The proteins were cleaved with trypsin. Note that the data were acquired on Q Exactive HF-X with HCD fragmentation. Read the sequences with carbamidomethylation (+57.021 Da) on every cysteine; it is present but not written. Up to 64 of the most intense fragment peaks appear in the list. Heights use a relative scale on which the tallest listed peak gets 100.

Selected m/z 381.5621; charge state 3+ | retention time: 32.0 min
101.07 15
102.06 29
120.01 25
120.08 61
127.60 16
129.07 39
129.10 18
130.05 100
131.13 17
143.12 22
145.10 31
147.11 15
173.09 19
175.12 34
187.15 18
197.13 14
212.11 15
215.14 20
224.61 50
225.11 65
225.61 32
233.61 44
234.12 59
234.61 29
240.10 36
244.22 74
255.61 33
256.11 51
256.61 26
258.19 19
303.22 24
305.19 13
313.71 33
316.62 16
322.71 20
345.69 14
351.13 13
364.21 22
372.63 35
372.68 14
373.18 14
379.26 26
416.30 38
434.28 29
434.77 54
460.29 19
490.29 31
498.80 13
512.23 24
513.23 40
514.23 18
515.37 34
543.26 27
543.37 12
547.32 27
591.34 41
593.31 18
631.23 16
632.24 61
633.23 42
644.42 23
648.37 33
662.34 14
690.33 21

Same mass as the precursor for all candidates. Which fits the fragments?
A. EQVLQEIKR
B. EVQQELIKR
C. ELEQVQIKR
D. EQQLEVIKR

Answer: D, EQQLEVIKR. The b and y ions that match come to 3 for A, 3 for B, 3 for C and 8 for D.

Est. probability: 0.99
Fragment annotation: imm(Q) = 101.07, a1 = 102.06, y1 = 175.12, b2-H2O = 240.10, y4++ = 258.19, y2 = 303.22, y5-H2O++ = 313.71, y5++ = 322.71, y6++ = 379.26, y3 = 416.30, y7-H2O++ = 434.28, y7-NH3++ = 434.77, y8-NH3++ = 498.80, y4 = 515.37, y5 = 644.42